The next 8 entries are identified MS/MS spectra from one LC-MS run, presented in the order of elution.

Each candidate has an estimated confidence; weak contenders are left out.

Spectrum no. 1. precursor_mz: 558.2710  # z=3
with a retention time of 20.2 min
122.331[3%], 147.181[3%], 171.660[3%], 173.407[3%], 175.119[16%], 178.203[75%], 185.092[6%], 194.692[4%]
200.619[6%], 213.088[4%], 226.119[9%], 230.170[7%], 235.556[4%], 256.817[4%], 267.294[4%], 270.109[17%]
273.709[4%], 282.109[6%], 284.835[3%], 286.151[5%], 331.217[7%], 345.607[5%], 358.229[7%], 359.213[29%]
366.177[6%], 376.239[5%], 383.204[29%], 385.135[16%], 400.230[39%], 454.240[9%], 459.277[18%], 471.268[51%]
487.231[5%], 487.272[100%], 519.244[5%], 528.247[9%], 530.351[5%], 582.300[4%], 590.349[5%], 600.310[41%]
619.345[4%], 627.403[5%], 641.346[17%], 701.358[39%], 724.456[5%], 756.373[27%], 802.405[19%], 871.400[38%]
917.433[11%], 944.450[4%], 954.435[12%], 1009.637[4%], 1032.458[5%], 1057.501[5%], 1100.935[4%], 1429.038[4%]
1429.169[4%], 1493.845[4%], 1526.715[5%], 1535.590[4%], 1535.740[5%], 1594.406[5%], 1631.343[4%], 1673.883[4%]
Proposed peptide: (tmt)-EQPGDDTTEAPQR
Probability: 99%
Ions assigned:
122.331[3%] ?, 147.181[3%] ?, 171.660[3%] ?, 173.407[3%] ?, 175.119[16%] y1, 178.203[75%] ?, 185.092[6%] ?, 194.692[4%] ?
200.619[6%] y3(2+), 213.088[4%] ?, 226.119[9%] QP internal, 230.170[7%] whole tag, 235.556[4%] ?, 256.817[4%] ?, 267.294[4%] ?, 270.109[17%] PGD internal
273.709[4%] ?, 282.109[6%] ?, 284.835[3%] ?, 286.151[5%] y2-NH3, 331.217[7%] a1, 345.607[5%] ?, 358.229[7%] ?, 359.213[29%] b1
366.177[6%] ?, 376.239[5%] ?, 383.204[29%] y3-NH3, 385.135[16%] PGDD internal, 400.230[39%] y3, 454.240[9%] y4-NH3, 459.277[18%] a2, 471.268[51%] y4
487.231[5%] ?, 487.272[100%] b2, 519.244[5%] ?, 528.247[9%] ?, 530.351[5%] ?, 582.300[4%] y5-H2O, 590.349[5%] ?, 600.310[41%] y5
619.345[4%] ?, 627.403[5%] ?, 641.346[17%] b4, 701.358[39%] y6, 724.456[5%] ?, 756.373[27%] b5, 802.405[19%] y7, 871.400[38%] b6
917.433[11%] y8, 944.450[4%] ?, 954.435[12%] b7-H2O, 1009.637[4%] ?, 1032.458[5%] y9, 1057.501[5%] ?, 1100.935[4%] ?, 1429.038[4%] ?
1429.169[4%] ?, 1493.845[4%] ?, 1526.715[5%] ?, 1535.590[4%] ?, 1535.740[5%] ?, 1594.406[5%] ?, 1631.343[4%] ?, 1673.883[4%] ?

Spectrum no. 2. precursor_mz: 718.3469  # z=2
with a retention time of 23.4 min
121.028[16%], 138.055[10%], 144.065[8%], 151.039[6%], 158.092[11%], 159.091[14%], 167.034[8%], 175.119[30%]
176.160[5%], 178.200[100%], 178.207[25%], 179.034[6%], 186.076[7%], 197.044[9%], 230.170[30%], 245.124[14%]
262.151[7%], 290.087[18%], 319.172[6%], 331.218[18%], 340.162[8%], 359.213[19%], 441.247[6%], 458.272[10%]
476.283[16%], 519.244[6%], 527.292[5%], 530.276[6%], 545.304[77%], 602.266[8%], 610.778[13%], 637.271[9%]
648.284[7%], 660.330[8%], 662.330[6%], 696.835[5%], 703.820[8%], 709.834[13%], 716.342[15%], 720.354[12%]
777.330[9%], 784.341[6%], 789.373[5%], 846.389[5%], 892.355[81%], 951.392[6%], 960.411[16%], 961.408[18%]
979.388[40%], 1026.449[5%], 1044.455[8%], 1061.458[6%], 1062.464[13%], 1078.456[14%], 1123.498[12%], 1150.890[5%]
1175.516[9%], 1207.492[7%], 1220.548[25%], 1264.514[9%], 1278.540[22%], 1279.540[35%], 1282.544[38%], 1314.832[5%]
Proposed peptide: (tmt)-ENGADEDTISR
Probability: 99%
Ions assigned:
121.028[16%] ?, 138.055[10%] ?, 144.065[8%] ?, 151.039[6%] ?, 158.092[11%] y1-NH3, 159.091[14%] ?, 167.034[8%] ?, 175.119[30%] y1
176.160[5%] ?, 178.200[100%] ?, 178.207[25%] ?, 179.034[6%] ?, 186.076[7%] ?, 197.044[9%] ?, 230.170[30%] whole tag, 245.124[14%] y2-NH3
262.151[7%] y2, 290.087[18%] ?, 319.172[6%] ?, 331.218[18%] a1, 340.162[8%] ?, 359.213[19%] b1, 441.247[6%] ?, 458.272[10%] y4-H2O
476.283[16%] y4, 519.244[6%] ?, 527.292[5%] ?, 530.276[6%] b3, 545.304[77%] ?, 602.266[8%] ?, 610.778[13%] ?, 637.271[9%] ?
648.284[7%] ?, 660.330[8%] ?, 662.330[6%] ?, 696.835[5%] ?, 703.820[8%] ?, 709.834[13%] prec-NH3(2+), 716.342[15%] b5, 720.354[12%] y6
777.330[9%] ?, 784.341[6%] ?, 789.373[5%] ?, 846.389[5%] ?, 892.355[81%] ?, 951.392[6%] ?, 960.411[16%] b7, 961.408[18%] b7 isotope
979.388[40%] ?, 1026.449[5%] ?, 1044.455[8%] ?, 1061.458[6%] b8, 1062.464[13%] ?, 1078.456[14%] ?, 1123.498[12%] ?, 1150.890[5%] ?
1175.516[9%] ?, 1207.492[7%] ?, 1220.548[25%] ?, 1264.514[9%] ?, 1278.540[22%] ?, 1279.540[35%] ?, 1282.544[38%] ?, 1314.832[5%] ?
Apparently also in the isolation window: (tmt)-EC(cam)EEDSPVSR (2+, m/z 718.83): b2 519.24, y5 545.30, b3 648.28, y6 660.33, b4 777.33, y7 789.37, b5 892.36, b6 979.39, b8 1175.52

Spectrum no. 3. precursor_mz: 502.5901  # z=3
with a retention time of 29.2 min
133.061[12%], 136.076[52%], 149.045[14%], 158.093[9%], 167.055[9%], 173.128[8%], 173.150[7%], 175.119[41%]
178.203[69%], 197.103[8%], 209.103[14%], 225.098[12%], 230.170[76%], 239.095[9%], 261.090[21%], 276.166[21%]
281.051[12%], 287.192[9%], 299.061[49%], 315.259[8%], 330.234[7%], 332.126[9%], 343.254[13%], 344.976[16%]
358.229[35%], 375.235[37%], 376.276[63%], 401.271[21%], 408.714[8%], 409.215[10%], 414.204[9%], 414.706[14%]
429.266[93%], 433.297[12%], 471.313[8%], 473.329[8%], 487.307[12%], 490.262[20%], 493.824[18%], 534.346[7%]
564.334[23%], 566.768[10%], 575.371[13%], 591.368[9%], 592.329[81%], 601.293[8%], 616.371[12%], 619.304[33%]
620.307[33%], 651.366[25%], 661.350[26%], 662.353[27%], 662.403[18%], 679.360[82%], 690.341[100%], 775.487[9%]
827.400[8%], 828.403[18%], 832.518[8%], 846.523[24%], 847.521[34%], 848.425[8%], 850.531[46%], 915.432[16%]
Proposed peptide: (tmt)-GAAYSHAEDSIR
Probability: 99%
Ions assigned:
133.061[12%] ?, 136.076[52%] imm(Y), 149.045[14%] ?, 158.093[9%] y1-NH3, 167.055[9%] ?, 173.128[8%] ?, 173.150[7%] ?, 175.119[41%] y1
178.203[69%] ?, 197.103[8%] SH-CO internal, 209.103[14%] HA internal, 225.098[12%] SH internal, 230.170[76%] whole tag, 239.095[9%] ?, 261.090[21%] ?, 276.166[21%] ?
281.051[12%] ?, 287.192[9%] b1, 299.061[49%] ?, 315.259[8%] ?, 330.234[7%] a2, 332.126[9%] ?, 343.254[13%] ?, 344.976[16%] ?
358.229[35%] b2, 375.235[37%] y3, 376.276[63%] ?, 401.271[21%] a3, 408.714[8%] b6(2+), 409.215[10%] ?, 414.204[9%] y7(2+), 414.706[14%] ?
429.266[93%] b3, 433.297[12%] ?, 471.313[8%] ?, 473.329[8%] ?, 487.307[12%] ?, 490.262[20%] y4, 493.824[18%] ?, 534.346[7%] ?
564.334[23%] a4, 566.768[10%] ?, 575.371[13%] ?, 591.368[9%] ?, 592.329[81%] b4, 601.293[8%] y5-H2O, 616.371[12%] ?, 619.304[33%] y5
620.307[33%] ?, 651.366[25%] a5, 661.350[26%] b5-H2O, 662.353[27%] ?, 662.403[18%] ?, 679.360[82%] b5, 690.341[100%] y6, 775.487[9%] ?
827.400[8%] y7, 828.403[18%] ?, 832.518[8%] ?, 846.523[24%] ?, 847.521[34%] ?, 848.425[8%] ?, 850.531[46%] ?, 915.432[16%] ?

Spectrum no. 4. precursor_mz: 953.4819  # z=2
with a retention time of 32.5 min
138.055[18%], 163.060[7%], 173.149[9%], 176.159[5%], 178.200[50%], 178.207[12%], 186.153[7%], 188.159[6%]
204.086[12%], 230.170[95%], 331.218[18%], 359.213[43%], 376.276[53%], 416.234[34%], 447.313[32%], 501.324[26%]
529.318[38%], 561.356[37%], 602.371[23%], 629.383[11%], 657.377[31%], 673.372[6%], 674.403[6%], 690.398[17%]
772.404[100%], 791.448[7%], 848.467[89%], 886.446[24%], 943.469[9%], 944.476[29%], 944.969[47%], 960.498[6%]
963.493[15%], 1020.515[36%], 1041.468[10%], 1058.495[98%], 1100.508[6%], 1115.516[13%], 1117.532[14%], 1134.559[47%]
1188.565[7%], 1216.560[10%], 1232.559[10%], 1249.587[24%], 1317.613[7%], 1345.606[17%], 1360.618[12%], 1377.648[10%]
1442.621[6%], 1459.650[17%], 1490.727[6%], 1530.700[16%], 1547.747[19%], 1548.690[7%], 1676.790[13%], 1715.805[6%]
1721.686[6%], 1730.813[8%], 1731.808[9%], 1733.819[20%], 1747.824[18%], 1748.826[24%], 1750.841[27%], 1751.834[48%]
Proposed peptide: (tmt)-EGLQDNGDGTENAK(tmt)
Probability: 99%
Ions assigned:
138.055[18%] ?, 163.060[7%] ?, 173.149[9%] ?, 176.159[5%] ?, 178.200[50%] ?, 178.207[12%] ?, 186.153[7%] ?, 188.159[6%] ?
204.086[12%] ?, 230.170[95%] whole tag, 331.218[18%] a1, 359.213[43%] b1, 376.276[53%] y1, 416.234[34%] b2, 447.313[32%] y2, 501.324[26%] a3
529.318[38%] b3, 561.356[37%] y3, 602.371[23%] ?, 629.383[11%] a4, 657.377[31%] b4, 673.372[6%] y4-NH3, 674.403[6%] ?, 690.398[17%] y4
772.404[100%] b5, 791.448[7%] y5, 848.467[89%] y6, 886.446[24%] b6, 943.469[9%] b7, 944.476[29%] prec-H2O(2+), 944.969[47%] prec-NH3(2+), 960.498[6%] ?
963.493[15%] y7, 1020.515[36%] y8, 1041.468[10%] b8-NH3, 1058.495[98%] b8, 1100.508[6%] ?, 1115.516[13%] b9, 1117.532[14%] y9-NH3, 1134.559[47%] y9
1188.565[7%] a10, 1216.560[10%] b10, 1232.559[10%] y10-NH3, 1249.587[24%] y10, 1317.613[7%] a11, 1345.606[17%] b11, 1360.618[12%] y11-NH3, 1377.648[10%] y11
1442.621[6%] b12-NH3, 1459.650[17%] b12, 1490.727[6%] y12, 1530.700[16%] b13, 1547.747[19%] y13, 1548.690[7%] ?, 1676.790[13%] ?, 1715.805[6%] ?
1721.686[6%] ?, 1730.813[8%] ?, 1731.808[9%] ?, 1733.819[20%] ?, 1747.824[18%] ?, 1748.826[24%] ?, 1750.841[27%] ?, 1751.834[48%] ?

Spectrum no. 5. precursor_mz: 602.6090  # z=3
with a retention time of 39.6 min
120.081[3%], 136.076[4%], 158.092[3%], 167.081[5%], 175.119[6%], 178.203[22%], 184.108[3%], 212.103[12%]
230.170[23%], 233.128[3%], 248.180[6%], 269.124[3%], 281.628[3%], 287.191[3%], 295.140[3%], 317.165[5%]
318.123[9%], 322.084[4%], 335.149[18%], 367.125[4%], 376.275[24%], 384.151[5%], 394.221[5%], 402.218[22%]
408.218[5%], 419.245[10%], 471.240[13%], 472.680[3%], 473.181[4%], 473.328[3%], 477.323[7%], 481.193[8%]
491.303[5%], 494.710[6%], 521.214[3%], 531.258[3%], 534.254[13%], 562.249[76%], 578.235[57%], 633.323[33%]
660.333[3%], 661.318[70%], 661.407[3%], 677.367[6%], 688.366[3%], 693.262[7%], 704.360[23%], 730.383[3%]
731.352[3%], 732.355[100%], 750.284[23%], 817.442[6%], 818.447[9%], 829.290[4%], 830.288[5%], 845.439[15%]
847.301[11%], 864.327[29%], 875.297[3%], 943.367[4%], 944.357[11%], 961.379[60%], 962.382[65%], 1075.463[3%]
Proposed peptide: (tmt)-GDC(cam)VALPNGDGGEC(cam)R
Probability: 99%
Ions assigned:
120.081[3%] ?, 136.076[4%] ?, 158.092[3%] y1-NH3, 167.081[5%] ?, 175.119[6%] y1, 178.203[22%] ?, 184.108[3%] PN-CO internal, 212.103[12%] PN internal
230.170[23%] whole tag, 233.128[3%] ?, 248.180[6%] ?, 269.124[3%] PNG internal, 281.628[3%] ?, 287.191[3%] b1, 295.140[3%] ?, 317.165[5%] ?
318.123[9%] y2-NH3, 322.084[4%] ?, 335.149[18%] y2, 367.125[4%] ?, 376.275[24%] ?, 384.151[5%] PNGD internal, 394.221[5%] ?, 402.218[22%] b2
408.218[5%] ?, 419.245[10%] ?, 471.240[13%] ?, 472.680[3%] y9-NH3(2+), 473.181[4%] ?, 473.328[3%] ?, 477.323[7%] ?, 481.193[8%] y9(2+)
491.303[5%] ?, 494.710[6%] ?, 521.214[3%] y4, 531.258[3%] ?, 534.254[13%] a3, 562.249[76%] b3, 578.235[57%] y5, 633.323[33%] a4
660.333[3%] ?, 661.318[70%] b4, 661.407[3%] ?, 677.367[6%] ?, 688.366[3%] ?, 693.262[7%] y6, 704.360[23%] a5, 730.383[3%] ?
731.352[3%] ?, 732.355[100%] b5, 750.284[23%] y7, 817.442[6%] a6, 818.447[9%] ?, 829.290[4%] ?, 830.288[5%] ?, 845.439[15%] b6
847.301[11%] y8-NH3, 864.327[29%] y8, 875.297[3%] ?, 943.367[4%] y9-H2O, 944.357[11%] y9-NH3, 961.379[60%] y9, 962.382[65%] y9 isotope, 1075.463[3%] ?

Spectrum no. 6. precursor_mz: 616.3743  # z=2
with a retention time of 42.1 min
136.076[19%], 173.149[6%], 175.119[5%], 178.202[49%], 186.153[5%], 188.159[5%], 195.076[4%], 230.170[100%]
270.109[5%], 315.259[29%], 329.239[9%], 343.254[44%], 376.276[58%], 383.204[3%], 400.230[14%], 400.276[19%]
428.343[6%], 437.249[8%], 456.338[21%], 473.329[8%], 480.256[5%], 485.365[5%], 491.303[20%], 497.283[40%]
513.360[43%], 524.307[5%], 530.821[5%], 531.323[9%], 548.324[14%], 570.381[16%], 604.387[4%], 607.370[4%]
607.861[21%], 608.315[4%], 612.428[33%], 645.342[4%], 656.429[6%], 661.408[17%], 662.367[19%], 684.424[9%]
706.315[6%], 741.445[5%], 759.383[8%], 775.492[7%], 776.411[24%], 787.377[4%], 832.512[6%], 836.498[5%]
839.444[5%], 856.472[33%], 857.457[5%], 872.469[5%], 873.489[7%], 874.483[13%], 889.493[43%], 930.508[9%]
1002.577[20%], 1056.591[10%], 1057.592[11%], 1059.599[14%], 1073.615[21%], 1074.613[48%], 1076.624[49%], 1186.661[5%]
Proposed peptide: (tmt)-LLNNGDK(tmt)
Probability: 99%
Ions assigned:
136.076[19%] ?, 173.149[6%] ?, 175.119[5%] ?, 178.202[49%] ?, 186.153[5%] ?, 188.159[5%] ?, 195.076[4%] ?, 230.170[100%] whole tag
270.109[5%] ?, 315.259[29%] a1, 329.239[9%] ?, 343.254[44%] b1, 376.276[58%] y1, 383.204[3%] ?, 400.230[14%] ?, 400.276[19%] ?
428.343[6%] a2, 437.249[8%] ?, 456.338[21%] b2, 473.329[8%] ?, 480.256[5%] ?, 485.365[5%] ?, 491.303[20%] y2, 497.283[40%] ?
513.360[43%] ?, 524.307[5%] ?, 530.821[5%] ?, 531.323[9%] ?, 548.324[14%] y3, 570.381[16%] b3, 604.387[4%] ?, 607.370[4%] prec-H2O(2+)
607.861[21%] prec-NH3(2+), 608.315[4%] ?, 612.428[33%] ?, 645.342[4%] y4-NH3, 656.429[6%] a4, 661.408[17%] ?, 662.367[19%] y4, 684.424[9%] b4
706.315[6%] ?, 741.445[5%] b5, 759.383[8%] y5-NH3, 775.492[7%] ?, 776.411[24%] y5, 787.377[4%] ?, 832.512[6%] ?, 836.498[5%] ?
839.444[5%] b6-NH3, 856.472[33%] b6, 857.457[5%] ?, 872.469[5%] y6-NH3, 873.489[7%] ?, 874.483[13%] ?, 889.493[43%] y6, 930.508[9%] ?
1002.577[20%] ?, 1056.591[10%] ?, 1057.592[11%] ?, 1059.599[14%] ?, 1073.615[21%] ?, 1074.613[48%] ?, 1076.624[49%] ?, 1186.661[5%] ?

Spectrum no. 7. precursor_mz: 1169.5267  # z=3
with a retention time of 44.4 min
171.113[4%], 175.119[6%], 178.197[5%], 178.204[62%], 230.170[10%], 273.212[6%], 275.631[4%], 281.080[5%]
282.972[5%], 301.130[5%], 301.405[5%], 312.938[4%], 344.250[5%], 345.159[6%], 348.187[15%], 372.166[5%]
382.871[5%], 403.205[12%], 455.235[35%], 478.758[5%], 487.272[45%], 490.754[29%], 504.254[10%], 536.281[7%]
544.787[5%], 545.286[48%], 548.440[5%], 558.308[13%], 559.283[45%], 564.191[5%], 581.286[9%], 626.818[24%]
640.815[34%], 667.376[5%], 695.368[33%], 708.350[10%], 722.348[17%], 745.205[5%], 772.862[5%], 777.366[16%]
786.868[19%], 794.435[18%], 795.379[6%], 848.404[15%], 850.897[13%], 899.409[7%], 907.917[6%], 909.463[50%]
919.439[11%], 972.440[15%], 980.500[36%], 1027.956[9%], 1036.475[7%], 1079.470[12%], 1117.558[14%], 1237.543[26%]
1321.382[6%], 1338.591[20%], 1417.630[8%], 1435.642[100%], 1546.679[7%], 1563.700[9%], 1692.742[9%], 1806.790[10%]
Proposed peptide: (tmt)-AADAHVDAHYYEQNEQPTGTC(cam)AAC(cam)ITGGNR
Probability: 99%
Ions assigned:
171.113[4%] ?, 175.119[6%] y1, 178.197[5%] ?, 178.204[62%] ?, 230.170[10%] whole tag, 273.212[6%] a1, 275.631[4%] ?, 281.080[5%] ?
282.972[5%] ?, 301.130[5%] HY internal, 301.405[5%] ?, 312.938[4%] ?, 344.250[5%] a2, 345.159[6%] AC(cam)I internal, 348.187[15%] b5(2+), 372.166[5%] AHY internal
382.871[5%] ?, 403.205[12%] y4, 455.235[35%] b7(2+), 478.758[5%] ?, 487.272[45%] b3, 490.754[29%] b8(2+), 504.254[10%] y5, 536.281[7%] ?
544.787[5%] ?, 545.286[48%] ?, 548.440[5%] ?, 558.308[13%] b4, 559.283[45%] b9(2+), 564.191[5%] ?, 581.286[9%] ?, 626.818[24%] ?
640.815[34%] b10(2+), 667.376[5%] a5, 695.368[33%] b5, 708.350[10%] ?, 722.348[17%] b11(2+), 745.205[5%] ?, 772.862[5%] ?, 777.366[16%] y7
786.868[19%] b12(2+), 794.435[18%] b6, 795.379[6%] ?, 848.404[15%] y8, 850.897[13%] b13(2+), 899.409[7%] b14-NH3(2+), 907.917[6%] b14(2+), 909.463[50%] b7
919.439[11%] y9, 972.440[15%] b15(2+), 980.500[36%] b8, 1027.956[9%] b16-NH3(2+), 1036.475[7%] b16(2+), 1079.470[12%] y10, 1117.558[14%] b9, 1237.543[26%] y12
1321.382[6%] ?, 1338.591[20%] y13, 1417.630[8%] y14-H2O, 1435.642[100%] y14, 1546.679[7%] y15-NH3, 1563.700[9%] y15, 1692.742[9%] y16, 1806.790[10%] y17

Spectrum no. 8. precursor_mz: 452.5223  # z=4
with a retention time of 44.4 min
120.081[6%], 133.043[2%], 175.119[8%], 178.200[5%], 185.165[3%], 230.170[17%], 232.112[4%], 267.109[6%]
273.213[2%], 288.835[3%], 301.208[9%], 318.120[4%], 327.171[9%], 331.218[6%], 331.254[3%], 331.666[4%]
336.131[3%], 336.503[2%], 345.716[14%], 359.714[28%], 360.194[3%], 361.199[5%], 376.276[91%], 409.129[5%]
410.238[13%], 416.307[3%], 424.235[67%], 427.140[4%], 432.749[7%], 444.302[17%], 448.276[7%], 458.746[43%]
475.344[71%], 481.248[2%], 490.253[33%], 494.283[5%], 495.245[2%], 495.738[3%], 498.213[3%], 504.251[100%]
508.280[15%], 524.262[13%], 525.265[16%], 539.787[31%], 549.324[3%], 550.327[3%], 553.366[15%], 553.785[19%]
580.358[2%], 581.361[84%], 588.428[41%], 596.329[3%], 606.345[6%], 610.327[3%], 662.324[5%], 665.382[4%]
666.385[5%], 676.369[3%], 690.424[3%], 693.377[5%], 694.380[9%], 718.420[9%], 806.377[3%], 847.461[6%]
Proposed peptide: (tmt)-TLHHEC(cam)VILVK(tmt)
Probability: 99%
Ions assigned:
120.081[6%] ?, 133.043[2%] imm(C(cam)), 175.119[8%] ?, 178.200[5%] ?, 185.165[3%] ?, 230.170[17%] whole tag, 232.112[4%] ?, 267.109[6%] HE internal
273.213[2%] ?, 288.835[3%] ?, 301.208[9%] ?, 318.120[4%] ?, 327.171[9%] ?, 331.218[6%] b1, 331.254[3%] ?, 331.666[4%] ?
336.131[3%] ?, 336.503[2%] b6(3+), 345.716[14%] ?, 359.714[28%] b4(2+), 360.194[3%] ?, 361.199[5%] ?, 376.276[91%] y1, 409.129[5%] HEC(cam)-H2O internal
410.238[13%] ?, 416.307[3%] a2, 424.235[67%] b5(2+), 427.140[4%] HEC(cam) internal, 432.749[7%] ?, 444.302[17%] b2, 448.276[7%] ?, 458.746[43%] ?
475.344[71%] y2, 481.248[2%] ?, 490.253[33%] ?, 494.283[5%] ?, 495.245[2%] b6-H2O(2+), 495.738[3%] ?, 498.213[3%] ?, 504.251[100%] b6(2+)
508.280[15%] ?, 524.262[13%] ?, 525.265[16%] ?, 539.787[31%] ?, 549.324[3%] ?, 550.327[3%] ?, 553.366[15%] a3, 553.785[19%] b7(2+)
580.358[2%] ?, 581.361[84%] b3, 588.428[41%] y3, 596.329[3%] ?, 606.345[6%] ?, 610.327[3%] b8(2+), 662.324[5%] ?, 665.382[4%] ?
666.385[5%] ?, 676.369[3%] ?, 690.424[3%] a4, 693.377[5%] ?, 694.380[9%] ?, 718.420[9%] b4, 806.377[3%] ?, 847.461[6%] b5

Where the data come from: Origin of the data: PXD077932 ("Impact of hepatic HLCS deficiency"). This one is from Mus musculus. Digestion of the proteins employed trypsin. The measurements used Orbitrap Fusion Lumos as the mass spectrometer and HCD for fragmentation.